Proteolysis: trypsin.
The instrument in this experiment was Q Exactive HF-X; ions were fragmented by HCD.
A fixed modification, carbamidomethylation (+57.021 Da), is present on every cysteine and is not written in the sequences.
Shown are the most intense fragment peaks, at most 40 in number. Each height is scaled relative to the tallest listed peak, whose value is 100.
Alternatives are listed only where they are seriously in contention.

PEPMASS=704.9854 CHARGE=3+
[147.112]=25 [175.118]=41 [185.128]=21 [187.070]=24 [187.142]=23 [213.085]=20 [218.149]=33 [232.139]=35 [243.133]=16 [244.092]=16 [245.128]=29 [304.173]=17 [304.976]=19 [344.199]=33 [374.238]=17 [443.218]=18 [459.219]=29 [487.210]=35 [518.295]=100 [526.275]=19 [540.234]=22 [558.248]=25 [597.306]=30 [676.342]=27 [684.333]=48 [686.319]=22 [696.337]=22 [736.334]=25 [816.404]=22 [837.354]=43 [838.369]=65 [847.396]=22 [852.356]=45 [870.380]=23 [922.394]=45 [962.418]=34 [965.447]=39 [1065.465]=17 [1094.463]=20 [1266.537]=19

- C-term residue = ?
  R, arginine.

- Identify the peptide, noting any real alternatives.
  RFPGYDGETQDYSADVHR
Posterior probability: 99%

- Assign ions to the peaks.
  175.118 y1
304.173 b2
526.275 y4
597.306 y5
684.333 y6
736.334 b6
847.396 y7
922.394 b8
962.418 y8
1266.537 b11

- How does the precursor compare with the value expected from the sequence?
  The m/z calculates to 704.9838, so the error is +2.2 ppm.

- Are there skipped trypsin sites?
  Count: 1. Location: after R1.

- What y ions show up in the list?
  y1, y4, y5, y6, y7 and y8.